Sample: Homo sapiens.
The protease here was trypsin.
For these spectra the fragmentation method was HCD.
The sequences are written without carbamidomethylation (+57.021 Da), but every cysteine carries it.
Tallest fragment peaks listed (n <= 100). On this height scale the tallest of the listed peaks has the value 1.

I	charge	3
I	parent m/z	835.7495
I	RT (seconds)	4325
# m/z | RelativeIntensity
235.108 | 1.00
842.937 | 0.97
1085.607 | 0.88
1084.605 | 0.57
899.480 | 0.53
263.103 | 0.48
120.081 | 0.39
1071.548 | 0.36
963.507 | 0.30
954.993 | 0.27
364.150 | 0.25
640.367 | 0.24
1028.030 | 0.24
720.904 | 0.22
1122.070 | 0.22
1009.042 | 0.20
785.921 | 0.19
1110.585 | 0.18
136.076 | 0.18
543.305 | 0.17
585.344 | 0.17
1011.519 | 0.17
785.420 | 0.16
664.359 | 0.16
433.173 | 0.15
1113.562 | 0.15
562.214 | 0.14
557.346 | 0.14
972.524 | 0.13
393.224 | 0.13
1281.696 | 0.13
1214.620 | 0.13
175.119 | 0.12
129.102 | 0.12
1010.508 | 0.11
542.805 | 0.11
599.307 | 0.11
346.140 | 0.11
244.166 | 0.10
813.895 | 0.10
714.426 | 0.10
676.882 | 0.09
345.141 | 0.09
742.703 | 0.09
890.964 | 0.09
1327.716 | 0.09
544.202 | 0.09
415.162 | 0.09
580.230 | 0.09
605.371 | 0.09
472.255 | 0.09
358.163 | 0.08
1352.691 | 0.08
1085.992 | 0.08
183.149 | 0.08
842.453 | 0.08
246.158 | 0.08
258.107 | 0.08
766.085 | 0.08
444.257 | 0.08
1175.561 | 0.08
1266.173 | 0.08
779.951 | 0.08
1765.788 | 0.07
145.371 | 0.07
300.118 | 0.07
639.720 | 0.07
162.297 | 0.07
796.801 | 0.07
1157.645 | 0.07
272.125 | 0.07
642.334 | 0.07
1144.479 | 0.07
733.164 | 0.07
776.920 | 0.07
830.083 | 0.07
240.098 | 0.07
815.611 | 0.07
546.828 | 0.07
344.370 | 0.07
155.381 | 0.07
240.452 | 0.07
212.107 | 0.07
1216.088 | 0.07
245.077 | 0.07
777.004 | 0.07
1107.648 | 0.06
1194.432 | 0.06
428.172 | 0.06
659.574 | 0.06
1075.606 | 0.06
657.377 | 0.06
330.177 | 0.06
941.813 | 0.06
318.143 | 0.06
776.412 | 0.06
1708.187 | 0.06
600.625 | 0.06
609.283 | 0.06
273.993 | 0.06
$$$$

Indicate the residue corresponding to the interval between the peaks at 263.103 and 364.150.
Spacing 101.047 -> threonine (T), residue mass 101.048.

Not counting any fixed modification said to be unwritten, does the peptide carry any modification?
No, none.

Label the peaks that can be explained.
y1 175.119 | y2 246.158 | y3 393.224 | y5 605.371 | y8 972.524 | y10 1214.620 | y11 1327.716 | y11++ 664.359 | y12++ 720.904 | y13++ 785.420 | y14++ 842.937 | y15++ 899.480 | y16++ 963.507 | y17++ 1028.030 | y18++ 1071.548 | y19++ 1122.070 | b2 263.103 | b3 364.150 | b5 580.230 | y10-NH3++ 599.307 | y13-H2O++ 776.412 | y13-NH3++ 776.920 | y15-NH3++ 890.964 | y16-NH3++ 954.993 | y19-NH3++ 1113.562 | b3-H2O 346.140 | b4-H2O 433.173 | b5-H2O 562.214 | a2 235.108 | prec-NH3+++ 830.083 | int(EQ-H2O) 240.098 | int(DE) 245.077 | int(EQ) 258.107 | int(SEQ) 345.141 | int(IDE) 358.163 | Imm-F 120.081 | y13++ isotope 785.921

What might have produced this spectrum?
DFTSEQIDEILQNHTEIVFAR
Posterior probability: 0.90